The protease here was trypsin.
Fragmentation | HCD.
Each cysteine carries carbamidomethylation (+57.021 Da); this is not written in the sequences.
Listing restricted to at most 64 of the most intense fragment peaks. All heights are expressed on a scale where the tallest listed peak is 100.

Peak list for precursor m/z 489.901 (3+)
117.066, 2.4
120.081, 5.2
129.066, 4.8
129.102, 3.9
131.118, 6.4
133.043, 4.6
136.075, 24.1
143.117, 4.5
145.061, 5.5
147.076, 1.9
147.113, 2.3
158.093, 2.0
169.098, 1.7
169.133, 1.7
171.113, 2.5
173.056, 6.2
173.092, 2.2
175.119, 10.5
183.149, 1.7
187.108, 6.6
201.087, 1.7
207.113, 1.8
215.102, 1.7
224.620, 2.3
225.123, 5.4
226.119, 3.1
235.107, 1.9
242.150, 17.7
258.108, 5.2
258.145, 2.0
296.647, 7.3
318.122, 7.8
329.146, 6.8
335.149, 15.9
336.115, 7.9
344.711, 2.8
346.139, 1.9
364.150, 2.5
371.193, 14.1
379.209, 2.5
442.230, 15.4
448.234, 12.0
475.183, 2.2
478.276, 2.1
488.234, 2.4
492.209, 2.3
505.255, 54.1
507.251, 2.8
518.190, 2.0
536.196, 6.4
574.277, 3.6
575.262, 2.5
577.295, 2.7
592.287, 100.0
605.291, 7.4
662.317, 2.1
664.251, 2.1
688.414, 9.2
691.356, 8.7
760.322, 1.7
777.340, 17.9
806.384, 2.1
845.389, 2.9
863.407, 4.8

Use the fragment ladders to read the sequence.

Since the precursor at m/z 489.901 has charge 3+, its neutral mass is 1466.681 Da.

With water plus a proton (19.018) as the starting point, the y ladder from the C-terminus reads:
y1 175.119: +156.101 = R
y2 335.149: +160.030 = C(+57.02)
y3 448.234: +113.085 = L/I
y4 505.255: +57.021 = G
y5 592.287: +87.032 = S
y6 691.356: +99.069 = V
y7 806.384: +115.028 = D
y8 863.407: +57.023 = G
From: last y ion; to: whole peptide (MH+); difference: 604.28 = an unresolved gap

The b ladder begins at 1.007 (a proton) and is read from the N-terminus:
b2 242.150: +241.143 = a gap that may be L/I + Q (this step gives no order)
b3 371.193: +129.043 = E
b4 442.230: +71.037 = A
b5 605.291: +163.061 = Y
b6 662.317: +57.026 = G
b7 777.340: +115.023 = D

Partial sequence: <gap 241.143>EAYGDVSGLCR. L = Leu or Ile.

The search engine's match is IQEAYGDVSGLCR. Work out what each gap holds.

IQ accounts for the 241.143 gap (calc. 241.143).
Calculated mass 1466.682 Da; observed 1466.681 Da.

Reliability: confident
Annotation:
ion	m/z
int SG-CO	117.066
immonium C(cam)	133.043
immonium Y	136.075
int GL-CO	143.117
int SG	145.061
y1-NH3+	158.093
int VS-H2O	169.098
int GL	171.113
int GD	173.056
int EA-CO	173.092
y1+	175.119
int VS	187.108
int EA	201.087
int AY-CO	207.113
int DV	215.102
y3++	224.620
b2-NH3+	225.123
int AY	235.107
b2+	242.150
int QE	258.108
int SGL	258.145
y5++	296.647
y2-NH3+	318.122
int QEA	329.146
y2+	335.149
int EAY-H2O	346.139
int EAY	364.150
b3+	371.193
b4+	442.230
y3+	448.234
int QEAY	492.209
y4+	505.255
y5-H2O+	574.277
y5-NH3+	575.262
a5+	577.295
y5+	592.287
b5+	605.291
b6+	662.317
y6+	691.356
b7+	777.340
y7+	806.384
y8-H2O+	845.389
y8+	863.407